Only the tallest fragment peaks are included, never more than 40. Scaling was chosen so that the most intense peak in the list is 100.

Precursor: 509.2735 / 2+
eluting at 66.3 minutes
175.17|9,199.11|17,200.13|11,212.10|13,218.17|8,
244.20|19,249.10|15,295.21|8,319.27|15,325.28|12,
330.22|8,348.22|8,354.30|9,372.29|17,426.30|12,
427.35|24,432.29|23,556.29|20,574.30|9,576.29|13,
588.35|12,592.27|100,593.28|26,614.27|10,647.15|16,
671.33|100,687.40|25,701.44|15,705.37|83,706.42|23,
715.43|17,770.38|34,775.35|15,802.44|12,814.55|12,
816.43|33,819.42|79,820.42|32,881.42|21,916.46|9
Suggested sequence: TPNLC[+57.0215]LTAK
How sure: firm
Modifications: carbamidomethylation on C5
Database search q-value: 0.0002
From protein: Nicotinate-nucleotide adenylyltransferase (B9G79_06515, A0A1Z3N6Z9)
Protein positions: 389-397
Species: Bdellovibrio bacteriovorus
Measured neutral mass: 1016.532 Da
Residues the ladder does not order: A8-K9
Annotation:
175.17|9 <?>,199.11|17 <b2>,200.13|11 <?>,212.10|13 <?>,218.17|8 <y2>,
244.20|19 <?>,249.10|15 <?>,295.21|8 <b3-H2O>,319.27|15 <y3>,325.28|12 <?>,
330.22|8 <?>,348.22|8 <?>,354.30|9 <?>,372.29|17 <?>,426.30|12 <b4>,
427.35|24 <?>,432.29|23 <y4>,556.29|20 <?>,574.30|9 <y5-H2O>,576.29|13 <?>,
588.35|12 <?>,592.27|100 <y5>,593.28|26 <y5 13C>,614.27|10 <?>,647.15|16 <?>,
671.33|100 <?>,687.40|25 <y6-H2O>,701.44|15 <?>,705.37|83 <y6>,706.42|23 <y6 13C>,
715.43|17 <?>,770.38|34 <?>,775.35|15 <?>,802.44|12 <y7-NH3>,814.55|12 <?>,
816.43|33 <?>,819.42|79 <y7>,820.42|32 <y7 13C>,881.42|21 <?>,916.46|9 <y8>

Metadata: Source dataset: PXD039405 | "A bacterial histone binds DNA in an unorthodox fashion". The sample: organism: Bdellovibrio bacteriovorus; material: cells; extract: sucrose gradient top fraction (soluble cytosolic proteins); method: LTQ Orbitrap Velos, CID, 120 min stepped gradient. Proteolysis was carried out with trypsin. Acquired with CID fragmentation. Fragment tolerance: 0.5 m/z.